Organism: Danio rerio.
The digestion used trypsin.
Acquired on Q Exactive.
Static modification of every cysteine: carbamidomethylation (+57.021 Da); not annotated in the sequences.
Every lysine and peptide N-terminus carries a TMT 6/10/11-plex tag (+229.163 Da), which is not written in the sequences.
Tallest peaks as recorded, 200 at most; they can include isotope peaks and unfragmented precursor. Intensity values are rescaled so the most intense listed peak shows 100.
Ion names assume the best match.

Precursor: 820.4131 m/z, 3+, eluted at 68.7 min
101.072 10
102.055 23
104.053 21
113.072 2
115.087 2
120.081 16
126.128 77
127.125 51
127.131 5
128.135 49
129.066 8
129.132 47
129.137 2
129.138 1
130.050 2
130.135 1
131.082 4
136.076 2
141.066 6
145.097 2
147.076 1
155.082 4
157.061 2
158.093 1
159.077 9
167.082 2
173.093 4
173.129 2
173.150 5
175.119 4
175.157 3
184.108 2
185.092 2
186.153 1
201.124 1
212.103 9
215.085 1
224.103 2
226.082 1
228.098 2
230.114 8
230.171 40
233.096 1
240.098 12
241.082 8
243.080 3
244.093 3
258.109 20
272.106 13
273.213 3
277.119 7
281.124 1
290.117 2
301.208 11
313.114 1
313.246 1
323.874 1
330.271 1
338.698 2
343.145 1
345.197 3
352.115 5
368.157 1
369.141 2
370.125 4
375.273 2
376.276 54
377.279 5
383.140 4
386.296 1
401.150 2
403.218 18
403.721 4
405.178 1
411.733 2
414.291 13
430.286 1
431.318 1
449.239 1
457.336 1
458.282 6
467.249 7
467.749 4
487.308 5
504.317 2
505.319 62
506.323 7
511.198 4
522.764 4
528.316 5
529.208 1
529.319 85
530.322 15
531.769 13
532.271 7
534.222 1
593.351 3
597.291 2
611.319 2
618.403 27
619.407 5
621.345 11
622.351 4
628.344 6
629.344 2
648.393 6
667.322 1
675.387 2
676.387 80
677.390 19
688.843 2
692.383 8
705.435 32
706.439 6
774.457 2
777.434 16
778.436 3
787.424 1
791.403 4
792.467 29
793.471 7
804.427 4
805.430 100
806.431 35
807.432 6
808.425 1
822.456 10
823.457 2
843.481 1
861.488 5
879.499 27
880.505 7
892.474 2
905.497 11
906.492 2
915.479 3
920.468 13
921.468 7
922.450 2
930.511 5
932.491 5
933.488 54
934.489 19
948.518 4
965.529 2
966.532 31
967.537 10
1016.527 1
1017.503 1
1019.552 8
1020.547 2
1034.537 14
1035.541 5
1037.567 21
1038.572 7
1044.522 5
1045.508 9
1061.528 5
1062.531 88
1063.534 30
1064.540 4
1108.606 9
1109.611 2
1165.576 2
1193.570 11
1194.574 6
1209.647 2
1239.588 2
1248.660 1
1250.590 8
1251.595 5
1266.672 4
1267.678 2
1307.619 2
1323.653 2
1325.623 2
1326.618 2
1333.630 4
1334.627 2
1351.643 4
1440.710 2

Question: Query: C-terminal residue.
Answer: Lysine, K.

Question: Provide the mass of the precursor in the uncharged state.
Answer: The calculation (m/z − 1.00728) × 3 returns 2458.217 Da.

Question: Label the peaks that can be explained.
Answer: Q immonium = 101.07, E immonium = 102.06, M immonium = 104.05, F immonium = 120.08, reporter = 126.13, reporter = 127.13, reporter = 127.13, reporter = 128.14, reporter = 129.13, reporter = 129.14, reporter = 129.14, reporter = 130.14, int. GT-CO = 131.08, int. GT-H2O = 141.07, int. TA-CO = 145.10, int. TA-H2O = 155.08, int. GT = 159.08, int. TA = 173.09, int. SL-CO = 173.13, int. SL = 201.12, int. GTA-H2O = 212.10, int. GTA = 230.11, intact tag = 230.17, int. EQ-H2O = 240.10, int. EQ = 258.11, int. MGT-H2O = 272.11, a(1) = 273.21, int. FE = 277.12, int. MGT = 290.12, b(1) = 301.21, y(1) = 376.28, y(1) isotope = 377.28, a(2) = 386.30, int. FEQ = 405.18, b(2) = 414.29, y(2)-H2O = 487.31, y(2) = 505.32, y(2) isotope = 506.32, b(3) = 529.32, b(3) isotope = 530.32, int. FEQE = 534.22, y(3) = 618.40, y(3) isotope = 619.41, a(4) = 648.39, b(4) = 676.39, b(4) isotope = 677.39, y(4) = 705.44, y(4) isotope = 706.44, y(5)-H2O = 774.46, a(5) = 777.43, a(5) isotope = 778.44, b(5)-H2O = 787.42, y(5) = 792.47, y(5) isotope = 793.47, b(5) = 805.43, b(5) isotope = 806.43, b(5) 2nd isotope = 807.43, y(6)-H2O = 861.49, y(6) = 879.50, y(6) isotope = 880.51, a(6) = 905.50, a(6) isotope = 906.49, b(6)-H2O = 915.48, b(6) = 933.49, b(6) isotope = 934.49, y(7)-H2O = 948.52, y(7) = 966.53, y(7) isotope = 967.54, y(8)-H2O = 1019.55, y(8)-H2O isotope = 1020.55, a(7) = 1034.54, a(7) isotope = 1035.54, y(8) = 1037.57, y(8) isotope = 1038.57, b(7)-H2O = 1044.52, b(7)-NH3 = 1045.51, b(7) = 1062.53, b(7) isotope = 1063.53, b(7) 2nd isotope = 1064.54, y(9) = 1108.61, y(9) isotope = 1109.61, a(8) = 1165.58, b(8) = 1193.57, b(8) isotope = 1194.57, y(10) = 1209.65, y(11)-H2O = 1248.66, b(9) = 1250.59, b(9) isotope = 1251.60, y(11) = 1266.67, y(11) isotope = 1267.68, a(10) = 1323.65, b(10)-H2O = 1333.63, b(10)-H2O isotope = 1334.63, b(10) = 1351.64

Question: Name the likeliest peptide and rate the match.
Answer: ALDFEQEMGTAASSSSLEK (0.99)

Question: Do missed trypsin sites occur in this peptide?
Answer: There are none.

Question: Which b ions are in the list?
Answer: b1, b2, b3, b4, b5, b6, b7, b8, b9 and b10.

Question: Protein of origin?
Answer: Actin, cytoplasmic 1 (actba, Q7ZVI7), residues 220 to 238 (other genes whose proteins hold it: 1).

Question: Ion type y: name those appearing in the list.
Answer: y1, y2, y3, y4, y5, y6, y7, y8, y9, y10 and y11.